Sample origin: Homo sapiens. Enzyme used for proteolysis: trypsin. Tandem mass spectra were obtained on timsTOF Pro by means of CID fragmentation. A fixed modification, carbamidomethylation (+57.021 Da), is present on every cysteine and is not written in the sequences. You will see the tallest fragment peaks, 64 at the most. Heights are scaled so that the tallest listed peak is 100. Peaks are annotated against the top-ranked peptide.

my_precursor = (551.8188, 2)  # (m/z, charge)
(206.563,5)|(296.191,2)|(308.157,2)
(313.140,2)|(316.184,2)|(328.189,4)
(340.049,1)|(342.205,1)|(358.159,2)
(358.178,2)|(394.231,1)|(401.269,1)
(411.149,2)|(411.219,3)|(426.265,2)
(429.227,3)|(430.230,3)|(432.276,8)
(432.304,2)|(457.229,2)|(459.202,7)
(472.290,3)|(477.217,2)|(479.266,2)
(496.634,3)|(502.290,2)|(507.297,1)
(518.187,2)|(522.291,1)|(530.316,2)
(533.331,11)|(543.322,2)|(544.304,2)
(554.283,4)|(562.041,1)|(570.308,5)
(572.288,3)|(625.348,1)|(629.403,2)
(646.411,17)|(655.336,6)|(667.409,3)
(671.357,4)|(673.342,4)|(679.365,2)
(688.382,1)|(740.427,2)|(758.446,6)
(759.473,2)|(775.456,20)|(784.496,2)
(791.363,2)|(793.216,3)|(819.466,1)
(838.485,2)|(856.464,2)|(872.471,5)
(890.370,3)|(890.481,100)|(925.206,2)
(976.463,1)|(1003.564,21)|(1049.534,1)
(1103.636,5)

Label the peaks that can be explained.
m/z 432.276: y4
m/z 533.331: y5 +T
m/z 646.411: y6 +L
m/z 775.456: y7 +E
m/z 890.481: y8 +D
m/z 1003.564: y9 +L
m/z 502.290: y9++
m/z 328.189: b3 +VLD
m/z 457.229: b4 +E
m/z 570.308: b5 +L
m/z 671.357: b6 +T
m/z 507.297: b9++ +LTK
m/z 872.471: y8-H2O
m/z 316.184: internal TLT
m/z 358.159: internal LDE

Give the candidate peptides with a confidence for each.
VLDELTLTKA (high, 99%)

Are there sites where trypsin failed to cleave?
Missed cleavages: 1; C-terminal to K9.

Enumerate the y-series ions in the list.
y4, y5, y6, y7, y8 and y9.